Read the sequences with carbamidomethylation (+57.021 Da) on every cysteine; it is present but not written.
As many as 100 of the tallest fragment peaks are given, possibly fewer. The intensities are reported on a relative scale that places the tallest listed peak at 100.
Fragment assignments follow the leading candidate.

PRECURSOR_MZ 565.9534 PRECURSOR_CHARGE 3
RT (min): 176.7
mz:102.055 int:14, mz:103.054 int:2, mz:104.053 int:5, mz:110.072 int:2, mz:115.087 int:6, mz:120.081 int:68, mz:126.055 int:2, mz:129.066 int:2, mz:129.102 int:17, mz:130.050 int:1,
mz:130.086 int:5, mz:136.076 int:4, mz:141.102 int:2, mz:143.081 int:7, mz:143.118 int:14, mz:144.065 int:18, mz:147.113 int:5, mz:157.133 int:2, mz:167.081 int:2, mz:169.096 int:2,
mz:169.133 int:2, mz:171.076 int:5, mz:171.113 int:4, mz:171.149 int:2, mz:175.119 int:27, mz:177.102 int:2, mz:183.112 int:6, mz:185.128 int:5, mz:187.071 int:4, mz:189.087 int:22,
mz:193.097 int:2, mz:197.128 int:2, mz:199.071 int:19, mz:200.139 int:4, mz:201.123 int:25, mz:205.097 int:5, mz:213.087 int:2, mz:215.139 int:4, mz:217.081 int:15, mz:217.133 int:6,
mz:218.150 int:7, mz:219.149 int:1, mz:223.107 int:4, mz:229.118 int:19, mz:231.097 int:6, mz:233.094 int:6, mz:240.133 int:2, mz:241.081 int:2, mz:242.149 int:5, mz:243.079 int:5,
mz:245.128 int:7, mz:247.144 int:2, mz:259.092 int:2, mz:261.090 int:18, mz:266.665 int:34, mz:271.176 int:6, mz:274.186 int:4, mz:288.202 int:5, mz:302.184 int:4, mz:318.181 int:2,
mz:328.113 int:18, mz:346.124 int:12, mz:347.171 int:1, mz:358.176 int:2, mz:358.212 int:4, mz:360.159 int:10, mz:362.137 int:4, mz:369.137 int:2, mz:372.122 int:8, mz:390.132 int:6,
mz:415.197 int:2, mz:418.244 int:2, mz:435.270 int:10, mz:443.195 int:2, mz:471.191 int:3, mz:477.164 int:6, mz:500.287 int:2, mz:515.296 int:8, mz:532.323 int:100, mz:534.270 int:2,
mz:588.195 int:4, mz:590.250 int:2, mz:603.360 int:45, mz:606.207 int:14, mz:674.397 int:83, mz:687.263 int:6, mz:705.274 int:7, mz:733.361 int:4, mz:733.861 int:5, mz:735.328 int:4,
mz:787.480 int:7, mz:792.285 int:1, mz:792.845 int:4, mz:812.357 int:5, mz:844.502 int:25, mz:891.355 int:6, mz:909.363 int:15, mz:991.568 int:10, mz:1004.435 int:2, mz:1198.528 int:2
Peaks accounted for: y1 +R at 175.119; y2 +L at 288.202; y3 +F at 435.270; y4 +P at 532.323; y4^2 at 266.665; y5 +A at 603.360; y5^2 at 302.184; y6 +A at 674.397; y7 +I at 787.480; y8 +G at 844.502; y9 +F at 991.568; b2 +DT at 217.081; b3 +E at 346.124; b4 +M at 477.164; b5 +E at 606.207; b6 +V at 705.274; b8 +FG at 909.363; y2-NH3 at 271.176; y3-NH3 at 418.244; y4-NH3 at 515.296; b2-H2O at 199.071; b3-H2O at 328.113; b5-H2O at 588.195; b6-H2O at 687.263; b8-H2O at 891.355; b9-H2O at 1004.435; a2 at 189.087; int(AA-CO) at 115.087; int(AP-CO) at 141.102; int(AA) at 143.081; int(GI-CO) at 143.118; int(IA-CO) at 157.133; int(AP) at 169.096; int(GI) at 171.113; int(FG-CO) at 177.102; int(IA) at 185.128; int(EV-CO) at 201.123; int(FG) at 205.097; int(TE-H2O) at 213.087; int(PF-CO) at 217.133; int(VF-CO) at 219.149; int(EV) at 229.118; int(TE) at 231.097; int(EM-CO) at 233.094; int(AAP) at 240.133; int(GIA) at 242.149; int(EM-H2O) at 243.079; int(PF) at 245.128; int(VF) at 247.144; int(EM) at 261.090; int(FGI) at 318.181; int(PFL) at 358.212; int(MEV) at 360.159; int(TEM) at 362.137; int(EME-H2O) at 372.122; int(EME) at 390.132; immonium E at 102.055; immonium M at 104.053; immonium F at 120.081
Rank 1: DTEMEVFGIAAPFLR
Confidence in the match: secure, 99%
Modified residues: none
Precursor mass error: +2.7 ppm
Share of listed intensity explained: 84%
Bonds covered: 13 of 14
Protein: Myosin-3 (MYH3, P11055)
Species: Homo sapiens
Measured neutral mass: 1694.838 Da
Order not shown by the fragments: D1-T2

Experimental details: Material from Homo sapiens was analysed. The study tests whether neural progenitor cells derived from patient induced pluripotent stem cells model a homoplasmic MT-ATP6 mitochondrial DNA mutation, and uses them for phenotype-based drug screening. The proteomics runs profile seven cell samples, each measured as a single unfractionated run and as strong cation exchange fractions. How were the ions fragmented? By HCD.